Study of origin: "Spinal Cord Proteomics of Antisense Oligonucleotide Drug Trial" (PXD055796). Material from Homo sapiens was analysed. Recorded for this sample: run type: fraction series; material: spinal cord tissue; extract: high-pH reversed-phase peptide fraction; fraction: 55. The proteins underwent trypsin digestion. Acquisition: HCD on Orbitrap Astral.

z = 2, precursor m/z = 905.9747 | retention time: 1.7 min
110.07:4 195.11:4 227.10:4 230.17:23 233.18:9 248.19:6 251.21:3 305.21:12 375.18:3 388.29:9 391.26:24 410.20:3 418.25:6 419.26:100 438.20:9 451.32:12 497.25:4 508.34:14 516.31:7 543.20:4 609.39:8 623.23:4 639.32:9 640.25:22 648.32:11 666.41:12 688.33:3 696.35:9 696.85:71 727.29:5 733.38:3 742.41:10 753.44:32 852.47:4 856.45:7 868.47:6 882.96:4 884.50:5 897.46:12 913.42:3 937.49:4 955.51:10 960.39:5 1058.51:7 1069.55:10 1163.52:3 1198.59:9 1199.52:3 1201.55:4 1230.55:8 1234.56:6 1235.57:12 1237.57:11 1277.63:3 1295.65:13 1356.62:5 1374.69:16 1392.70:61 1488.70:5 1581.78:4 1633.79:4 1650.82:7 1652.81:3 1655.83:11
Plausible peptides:
#1 [TMTpro]-NPPENSDSGTGK[TMTpro] (prob. 99%)
PTMs: a TMTpro tag on the N-terminus and a TMTpro tag on K12 | Chemical formula: C63[13C]14H125N17[15N]4O28 | Mass error: -0.3 ppm | From protein: Eukaryotic translation initiation factor 5 (EIF5, P55010) | Protein positions: 144-155 | Protein's organism: Homo sapiens
What each peak is: 195.11 -> internal PP; 227.10 -> internal PE; 305.21 -> intact tag; 391.26 -> a1; 419.26 -> b1; 438.20 -> internal PPEN; 451.32 -> y1; 508.34 -> y2; 516.31 -> b2; 543.20 -> internal PENSD; 609.39 -> y3; 639.32 -> y10-H2O²⁺; 640.25 -> internal PPENSD; 648.32 -> y10²⁺; 666.41 -> y4; 688.33 -> y11-NH3²⁺; 696.85 -> y11²⁺; 742.41 -> b4; 753.44 -> y5; 856.45 -> b5; 868.47 -> y6; 897.46 -> prec-NH3²⁺; 937.49 -> y7-H2O; 955.51 -> y7; 1058.51 -> b7; 1069.55 -> y8; 1198.59 -> y9; 1277.63 -> y10-H2O; 1295.65 -> y10; 1374.69 -> y11-H2O; 1392.70 -> y11